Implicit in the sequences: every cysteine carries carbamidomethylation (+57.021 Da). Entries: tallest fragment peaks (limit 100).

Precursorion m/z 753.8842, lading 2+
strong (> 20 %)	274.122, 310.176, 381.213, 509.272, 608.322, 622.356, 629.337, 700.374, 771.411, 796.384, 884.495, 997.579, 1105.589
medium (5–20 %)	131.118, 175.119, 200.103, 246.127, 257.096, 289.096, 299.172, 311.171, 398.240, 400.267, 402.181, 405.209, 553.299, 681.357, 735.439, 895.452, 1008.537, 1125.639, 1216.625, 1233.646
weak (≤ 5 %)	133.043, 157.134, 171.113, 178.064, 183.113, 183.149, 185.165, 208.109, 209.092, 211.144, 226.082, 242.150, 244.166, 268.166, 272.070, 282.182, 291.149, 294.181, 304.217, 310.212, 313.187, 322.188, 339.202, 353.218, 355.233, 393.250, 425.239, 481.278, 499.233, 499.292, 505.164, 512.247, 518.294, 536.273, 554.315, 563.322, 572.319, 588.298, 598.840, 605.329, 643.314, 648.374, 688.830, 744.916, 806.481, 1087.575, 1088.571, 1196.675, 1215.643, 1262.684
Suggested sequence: LCQPLVDYITER
Confidence: 0.99
Modified residues: only the fixed ones; Calculated mass: 1505.7548 Da; Mass error: -0.6 ppm; Protein match: Phytoene dehydrogenase (pds, P29273); Location: 216-227; Observed mass: 1505.754 Da; Stretches of unproven order: L1-C2, T10-E11
Peak annotations: y1 at 175.12 | y3 at 405.21 | y4 at 518.29 | y5 at 681.36 | y6 at 796.38 | y7 at 895.45 | y8 at 1008.54 | y9 at 1105.59 | y9(2+) at 553.30 | y10 at 1233.65 | b2 at 274.12 | b3 at 402.18 | b4 at 499.23 | y9-H2O at 1087.58 | y9-NH3 at 1088.57 | y10-H2O at 1215.64 | y10-NH3 at 1216.63 | y10-H2O(2+) at 608.32 | y11-NH3(2+) at 688.83 | a2 at 246.13 | int PL-CO at 183.15 | int PL at 211.14 | int CQ at 289.10 | int PLV at 310.21 | int QPL at 339.20 | int PLVD at 425.24 | immonium C(cam) at 133.04

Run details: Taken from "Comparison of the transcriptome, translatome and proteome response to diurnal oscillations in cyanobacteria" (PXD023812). This sample is of Synechocystis sp. PCC 6803 substr. GT-I origin. Conditions of this sample: strain: PCC 6803 substrain GT-I; material: cells; medium: BG-11; setting: turbidostat photobioreactor, artificial day-night light regime, 7% CO2. Proteolysis: trypsin. Which instrument and fragmentation? Q Exactive HF and HCD.